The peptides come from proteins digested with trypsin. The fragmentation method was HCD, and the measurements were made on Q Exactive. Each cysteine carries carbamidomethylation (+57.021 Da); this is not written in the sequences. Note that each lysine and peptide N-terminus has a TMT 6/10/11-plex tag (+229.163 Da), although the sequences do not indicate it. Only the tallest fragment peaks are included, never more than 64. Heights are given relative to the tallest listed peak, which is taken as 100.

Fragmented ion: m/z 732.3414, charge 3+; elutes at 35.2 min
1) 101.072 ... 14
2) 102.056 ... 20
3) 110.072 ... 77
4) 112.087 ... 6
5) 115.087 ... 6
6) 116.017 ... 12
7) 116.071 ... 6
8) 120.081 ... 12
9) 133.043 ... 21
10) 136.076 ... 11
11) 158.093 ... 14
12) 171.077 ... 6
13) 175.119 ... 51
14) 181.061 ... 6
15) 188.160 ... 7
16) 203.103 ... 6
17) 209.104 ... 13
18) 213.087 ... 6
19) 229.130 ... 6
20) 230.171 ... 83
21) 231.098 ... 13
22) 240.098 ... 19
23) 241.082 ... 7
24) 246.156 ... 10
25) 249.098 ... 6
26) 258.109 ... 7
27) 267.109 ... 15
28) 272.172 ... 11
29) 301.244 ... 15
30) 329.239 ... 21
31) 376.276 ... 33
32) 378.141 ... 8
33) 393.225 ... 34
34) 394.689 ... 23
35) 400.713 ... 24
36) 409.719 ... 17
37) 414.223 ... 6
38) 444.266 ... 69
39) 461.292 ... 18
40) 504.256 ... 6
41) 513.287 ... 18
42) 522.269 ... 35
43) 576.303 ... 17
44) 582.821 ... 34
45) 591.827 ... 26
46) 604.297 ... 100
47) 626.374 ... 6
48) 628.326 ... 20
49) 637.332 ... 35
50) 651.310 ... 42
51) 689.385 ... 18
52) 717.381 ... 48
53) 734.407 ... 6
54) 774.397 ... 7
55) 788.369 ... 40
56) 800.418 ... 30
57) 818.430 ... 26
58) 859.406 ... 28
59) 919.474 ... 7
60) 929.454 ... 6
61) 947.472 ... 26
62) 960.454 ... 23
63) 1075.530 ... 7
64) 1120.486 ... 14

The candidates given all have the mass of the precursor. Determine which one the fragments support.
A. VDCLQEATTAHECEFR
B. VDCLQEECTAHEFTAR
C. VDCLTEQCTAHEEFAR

C

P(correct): 0.99
Labelled peaks: 175.119 (y1); 246.156 (y2); 393.225 (y3); 522.269 (y4); 651.310 (y5); 788.369 (y6); 394.689 (y6++); 859.406 (y7); 960.454 (y8); 1120.486 (y9); 329.239 (b1); 444.266 (b2); 604.297 (b3); 717.381 (b4); 818.430 (b5); 947.472 (b6); 1075.530 (b7); 158.093 (y1-NH3); 229.130 (y2-NH3); 504.256 (y4-H2O); 800.418 (b5-H2O); 929.454 (b6-H2O); 301.244 (a1); 576.303 (a3); 689.385 (a4); 919.474 (a6); 203.103 (internal-TE-CO); 209.104 (internal-AH); 213.087 (internal-TE-H2O); 231.098 (internal-TE); 240.098 (internal-EQ-H2O); 249.098 (internal-HE-H2O); 258.109 (internal-EQ); 267.109 (internal-HE); 101.072 (imm Q); 102.056 (imm E); 110.072 (imm H); 112.087 (imm R-NH3); 120.081 (imm F); 133.043 (imm C(cam)); 230.171 (whole tag)